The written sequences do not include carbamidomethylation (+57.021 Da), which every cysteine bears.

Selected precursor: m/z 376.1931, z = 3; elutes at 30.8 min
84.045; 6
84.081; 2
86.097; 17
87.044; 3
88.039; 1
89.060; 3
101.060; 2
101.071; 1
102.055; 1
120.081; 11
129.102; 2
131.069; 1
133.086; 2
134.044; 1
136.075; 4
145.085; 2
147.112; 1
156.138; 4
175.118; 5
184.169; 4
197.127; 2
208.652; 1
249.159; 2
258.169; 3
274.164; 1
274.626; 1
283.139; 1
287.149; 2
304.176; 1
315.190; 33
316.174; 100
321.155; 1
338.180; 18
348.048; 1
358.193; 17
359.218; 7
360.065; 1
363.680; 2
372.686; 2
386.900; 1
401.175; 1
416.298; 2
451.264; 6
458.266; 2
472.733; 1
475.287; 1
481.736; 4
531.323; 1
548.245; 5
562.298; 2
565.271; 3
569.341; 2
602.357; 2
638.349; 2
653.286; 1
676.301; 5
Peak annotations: {"y1+ +R": 175.118, "y2+ +Y": 338.180, "y3+ +I": 451.264, "b2+ +FR": 304.176, "b4+ +ED": 548.245, "b4++": 274.626, "b5+ +Q": 676.301, "y2-NH3+": 321.155, "y4-NH3+": 562.298, "y7-NH3++": 481.736, "b2-NH3+": 287.149, "RED internal": 401.175, "Imm-E-H2O": 84.045, "Imm-L/I": 86.097, "Imm-D": 88.039, "Imm-Q": 101.071, "Imm-E": 102.055, "Imm-F": 120.081, "Imm-Y": 136.075}
Proposed peptides:
1. FREDQIYR (very high)
Chemical formula: C50H75N15O15; Mass error: +0.7 ppm; Cleavages seen: 5 of 7; From protein: Glucose-6-phosphate 1-dehydrogenase (G6PD, P11413); Taxon: Homo sapiens; Order not fixed by the main ion series: F1-R2, E3-D4

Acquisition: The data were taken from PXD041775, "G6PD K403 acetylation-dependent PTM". The analysed material came from Homo sapiens. Sample details: strain: HEK293T; material: immunoprecipitated Flag-tagged G6PD (gel band); extract: anti-Flag immunoprecipitation, in-gel tryptic digest. Proteolysis was carried out with trypsin. MS instrument: Q Exactive | fragmentation: HCD.